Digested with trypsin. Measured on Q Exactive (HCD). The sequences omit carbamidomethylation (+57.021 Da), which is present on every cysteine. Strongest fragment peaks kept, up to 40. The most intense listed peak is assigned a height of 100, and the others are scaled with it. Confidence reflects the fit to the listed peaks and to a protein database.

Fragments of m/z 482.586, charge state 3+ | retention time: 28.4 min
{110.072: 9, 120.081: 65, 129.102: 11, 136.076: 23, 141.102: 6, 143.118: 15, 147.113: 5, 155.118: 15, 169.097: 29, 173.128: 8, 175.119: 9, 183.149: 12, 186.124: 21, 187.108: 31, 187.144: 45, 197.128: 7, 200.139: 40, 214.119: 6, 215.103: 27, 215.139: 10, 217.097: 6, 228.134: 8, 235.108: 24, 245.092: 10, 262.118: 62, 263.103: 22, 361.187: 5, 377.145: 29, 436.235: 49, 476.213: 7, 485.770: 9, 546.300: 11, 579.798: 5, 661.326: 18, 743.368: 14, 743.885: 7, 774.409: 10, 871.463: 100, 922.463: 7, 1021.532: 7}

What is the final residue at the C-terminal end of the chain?
Lysine [K].

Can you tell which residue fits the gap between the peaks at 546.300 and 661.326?
Measured gap 115.026 versus residue mass 115.027: a match to aspartate (D).

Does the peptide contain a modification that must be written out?
No reportable modification.

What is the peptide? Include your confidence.
  VDFNVPLDENRK 99%

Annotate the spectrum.
| m/z | ion |
|---|---|
| 871.463 | y7 |
| 120.081 | imm. F |
| 262.118 | internal FN |
| 436.235 | y7²⁺ |
| 187.108 | a2 |
| 377.145 | internal DFN |
| 215.103 | b2 |
| 235.108 | internal DF-CO |
| 263.103 | internal DF |
| 186.124 | internal NV-CO |
| 661.326 | y5 |
| 546.300 | y4 |
| 129.102 | y1-H2O |
| 774.409 | y6 |
| 485.770 | y8²⁺ |
| 197.128 | internal VP |
| 476.213 | b4 |
| 214.119 | internal NV |
| 361.187 | internal FNV |
| 147.113 | y1 |

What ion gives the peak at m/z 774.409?
The ion at m/z 774.409 is y6, corresponding to the last 6 residues (LDENRK), charge 1+.